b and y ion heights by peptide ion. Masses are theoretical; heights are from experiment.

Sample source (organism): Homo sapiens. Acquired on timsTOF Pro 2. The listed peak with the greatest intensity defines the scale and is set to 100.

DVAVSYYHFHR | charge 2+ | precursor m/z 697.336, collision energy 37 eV
286.140 89 b3
385.208 60 b4
459.246 50 y3
472.240 58 b5
596.305 21 y4
635.304 40 b6
759.369 100 y5
798.367 40 b7
922.432 92 y6
935.426 60 b8
1009.464 88 y7
1082.494 21 b9
1108.532 81 y8
1179.569 55 y9

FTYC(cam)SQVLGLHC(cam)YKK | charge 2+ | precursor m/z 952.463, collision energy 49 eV
438.271 76 y3
735.361 100 y5
905.466 32 y7
1018.550 43 y8
1332.709 47 y11

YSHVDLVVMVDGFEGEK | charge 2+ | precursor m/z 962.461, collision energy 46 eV
333.177 100 y3
666.309 63 y6
715.341 65 b6
814.409 63 b7
1110.514 46 y10
1143.587 82 b10
1209.582 42 y11
1322.666 70 y12

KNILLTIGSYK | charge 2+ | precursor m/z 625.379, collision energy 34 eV
310.176 55 y2
356.229 67 b3
397.208 56 y3
454.230 29 y4
469.313 29 b4
567.314 18 y5
582.397 49 b5
668.361 41 y6
683.445 44 b6
781.445 100 y7
796.529 43 b7
894.529 40 y8
940.583 19 b9
1007.614 79 y9
1103.646 32 b10
1121.656 54 y10

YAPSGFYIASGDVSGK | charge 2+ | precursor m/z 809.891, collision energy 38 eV
390.235 80 y4
476.214 58 b5
562.283 86 y6
623.282 11 b6
649.315 100 y7
720.352 67 y8
833.436 40 y9
899.430 52 b8
996.500 100 y10
1143.568 41 y11
1200.589 20 y12
1287.622 21 y13
1384.674 60 y14

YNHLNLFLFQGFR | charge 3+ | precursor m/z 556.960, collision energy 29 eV
378.195 31 b6++
379.209 38 y3
415.172 32 b3
507.267 58 y4
508.272 32 b8++
528.257 25 b4
642.299 30 b5
654.336 79 y5
753.404 28 y12++
755.383 48 b6
767.420 100 y6
902.452 28 b7
914.488 25 y7
1015.536 21 b8
1162.604 17 b9

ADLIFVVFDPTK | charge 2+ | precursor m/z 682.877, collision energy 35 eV
300.155 52 b3
413.239 66 b4
460.240 60 y4
560.308 76 b5
607.309 100 y5
706.377 76 y6
805.445 63 y7
952.514 56 y8
1065.598 15 y9

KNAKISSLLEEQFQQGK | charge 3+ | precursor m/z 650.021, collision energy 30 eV
332.193 65 y3
460.251 46 y4
607.320 49 y5
607.343 100 b11++
642.393 59 b6
671.372 28 b12++
729.425 56 b7
735.378 39 y6
842.509 44 b8
864.421 82 y7
955.594 37 b9
993.464 53 y8
1106.548 30 y9
1213.679 67 b11

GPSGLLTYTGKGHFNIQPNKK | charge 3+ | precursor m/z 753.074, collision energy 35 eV
299.135 83 b4
412.219 66 b5
626.351 80 b7
684.381 32 y12++
734.905 68 y13++
816.436 72 y14++
866.960 45 y15++
890.462 66 b9
923.502 79 y16++
934.986 64 b18++
980.044 77 y17++
1008.555 100 y18++
1052.071 71 y19++

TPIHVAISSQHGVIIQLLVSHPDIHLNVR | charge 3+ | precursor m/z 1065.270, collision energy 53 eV
312.192 38 b3
388.230 79 y3
449.251 26 b4
548.319 53 b5
550.802 43 y9++
586.315 33 b11++
594.318 45 y10++
619.356 51 b6
638.373 18 y5
643.852 47 y11++
664.359 55 b13++
700.394 24 y12++
720.902 40 b14++
732.440 100 b7
751.457 27 y6
756.936 25 y13++
777.444 48 b15++
819.472 11 b8
841.473 48 b16++
877.507 52 y15++
898.015 27 b17++
934.049 74 y16++
954.557 53 b18++
963.537 29 y8
1004.091 45 b19++
1034.563 40 b10
1047.607 14 b20++
1080.624 48 y19++
1100.596 35 y9
1187.628 32 y10
1222.176 30 b23++
1231.685 37 y22++
1286.696 35 y11
1288.227 11 y23++
1323.746 59 y24++
1327.712 15 b13
1373.280 30 y25++
1399.781 42 y12
1441.809 55 y26++
1498.351 20 y27++
1512.865 29 y13